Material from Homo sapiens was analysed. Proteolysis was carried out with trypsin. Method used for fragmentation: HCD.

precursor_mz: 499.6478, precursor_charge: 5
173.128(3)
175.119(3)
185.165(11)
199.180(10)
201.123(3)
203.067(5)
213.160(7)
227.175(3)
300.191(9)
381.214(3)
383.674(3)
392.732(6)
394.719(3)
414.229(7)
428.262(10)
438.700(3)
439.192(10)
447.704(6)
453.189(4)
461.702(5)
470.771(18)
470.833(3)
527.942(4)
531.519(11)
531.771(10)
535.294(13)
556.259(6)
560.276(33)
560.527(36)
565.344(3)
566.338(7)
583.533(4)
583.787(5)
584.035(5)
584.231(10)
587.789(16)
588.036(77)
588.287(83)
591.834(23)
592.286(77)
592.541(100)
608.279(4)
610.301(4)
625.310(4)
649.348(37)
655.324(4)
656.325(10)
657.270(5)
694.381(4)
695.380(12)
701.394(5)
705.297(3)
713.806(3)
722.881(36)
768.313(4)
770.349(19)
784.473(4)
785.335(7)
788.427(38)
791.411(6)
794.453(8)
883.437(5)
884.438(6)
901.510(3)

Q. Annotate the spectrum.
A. y1 +R (175.119) | y4 +PVG (428.262) | y7++ +NRE (414.229) | y8++ +I (470.771) | y9++ +E (535.294) | y10++ +I (591.834) | y11++ +D (649.348) | y12++ +F (722.881) | y13++ +H (791.411) | y13+++ (527.942) | y16+++ +PQC(cam) (656.325) | b6 (625.310) | b6-NH3 (608.279)

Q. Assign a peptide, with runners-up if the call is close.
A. GAQDRPQC(cam)HFDIEINREPVGR [99%]

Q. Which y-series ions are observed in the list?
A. y1, y4, y7, y8, y9, y10, y11, y12, y13 and y16.

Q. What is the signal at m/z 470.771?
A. For m/z 470.771, the assignment is y8++: the last 8 residues (INREPVGR), charge 2+.